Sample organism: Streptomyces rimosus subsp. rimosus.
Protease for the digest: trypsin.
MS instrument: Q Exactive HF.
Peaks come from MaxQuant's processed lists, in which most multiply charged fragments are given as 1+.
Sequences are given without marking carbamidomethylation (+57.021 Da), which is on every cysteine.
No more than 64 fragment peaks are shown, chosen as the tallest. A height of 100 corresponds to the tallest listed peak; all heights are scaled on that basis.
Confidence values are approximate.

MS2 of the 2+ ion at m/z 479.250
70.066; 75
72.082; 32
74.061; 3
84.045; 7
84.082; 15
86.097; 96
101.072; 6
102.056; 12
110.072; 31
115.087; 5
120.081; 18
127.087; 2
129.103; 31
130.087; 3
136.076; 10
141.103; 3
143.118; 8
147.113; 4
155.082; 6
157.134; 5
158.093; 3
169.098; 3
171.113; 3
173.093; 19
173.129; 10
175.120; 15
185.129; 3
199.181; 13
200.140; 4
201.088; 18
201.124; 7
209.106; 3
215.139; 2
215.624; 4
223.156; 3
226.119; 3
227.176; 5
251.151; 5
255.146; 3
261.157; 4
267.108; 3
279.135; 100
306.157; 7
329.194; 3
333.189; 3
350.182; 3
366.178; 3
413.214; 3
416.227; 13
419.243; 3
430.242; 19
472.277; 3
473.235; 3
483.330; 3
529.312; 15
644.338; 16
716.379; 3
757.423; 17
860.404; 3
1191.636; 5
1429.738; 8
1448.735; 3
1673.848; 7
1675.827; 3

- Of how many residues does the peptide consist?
  The peptide has 9 residues.

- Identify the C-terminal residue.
  Arginine (R).

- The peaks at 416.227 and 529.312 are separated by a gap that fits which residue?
  The residue matching the gap of 113.085 is leucine or isoleucine (L/I), residue mass 113.084.

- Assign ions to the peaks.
  m/z 70.066: imm(P)
m/z 84.045: imm(E-H2O)
m/z 86.097: imm(L/I)
m/z 102.056: imm(E)
m/z 158.093: y(1)-NH3
m/z 173.093: a(2)
m/z 175.120: y(1)
m/z 201.088: b(2)
m/z 255.146: y(2)-NH3
m/z 329.194: y(3)
m/z 416.227: y(4)
m/z 529.312: y(5)
m/z 644.338: y(6)
m/z 757.423: y(7)

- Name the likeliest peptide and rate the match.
  - AELDISGPR: 90%

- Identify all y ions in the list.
  y1, y3, y4, y5, y6 and y7.

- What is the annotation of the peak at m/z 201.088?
  The peak at m/z 201.088 is assigned to b(2), which represents the first 2 residues (AE), charge 1+.

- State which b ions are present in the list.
  b2.